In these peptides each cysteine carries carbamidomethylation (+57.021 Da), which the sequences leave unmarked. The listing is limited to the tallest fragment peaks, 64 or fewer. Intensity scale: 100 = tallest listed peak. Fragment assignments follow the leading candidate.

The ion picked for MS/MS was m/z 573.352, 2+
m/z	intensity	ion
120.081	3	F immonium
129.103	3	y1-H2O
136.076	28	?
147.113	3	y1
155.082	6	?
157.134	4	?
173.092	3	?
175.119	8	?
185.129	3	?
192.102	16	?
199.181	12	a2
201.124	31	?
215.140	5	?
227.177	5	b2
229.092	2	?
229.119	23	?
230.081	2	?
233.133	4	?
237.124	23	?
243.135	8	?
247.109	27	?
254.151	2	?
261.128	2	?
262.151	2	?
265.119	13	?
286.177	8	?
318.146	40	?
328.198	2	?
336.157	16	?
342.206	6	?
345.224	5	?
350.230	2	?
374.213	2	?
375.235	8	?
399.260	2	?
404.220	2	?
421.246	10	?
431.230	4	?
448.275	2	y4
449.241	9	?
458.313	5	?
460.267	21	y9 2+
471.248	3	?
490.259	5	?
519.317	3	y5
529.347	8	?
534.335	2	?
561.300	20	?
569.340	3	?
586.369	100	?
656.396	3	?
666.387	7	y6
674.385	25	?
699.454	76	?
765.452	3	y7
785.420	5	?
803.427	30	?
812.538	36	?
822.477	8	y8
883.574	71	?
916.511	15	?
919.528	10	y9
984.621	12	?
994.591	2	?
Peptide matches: {"LLPGVFATLSK": 0.90}
Mods: none
Molecular formula: C55H92N12O14
Calculated mass: 1144.6856 Da
Cleavages seen: 7 of 10
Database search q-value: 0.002
Precursor neutral mass: 1144.689 Da
Stretches of unproven order: T8-S10
Apparently also in the isolation window: YTALIGALGLR (2+, m/z 574.35): 175.119 (y1) | 265.119 (b2) | 336.157 (b3) | 345.224 (y3) | 449.241 (b4) | 458.313 (y4) | 529.347 (y5) | 586.369 (y6) | 699.454 (y7) | 812.538 (y8) | 883.574 (y9) | 984.621 (y10)

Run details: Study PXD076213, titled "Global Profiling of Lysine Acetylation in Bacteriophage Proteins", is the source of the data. Digest: trypsin. The instrument was Q Exactive HF, and the fragmentation method was HCD.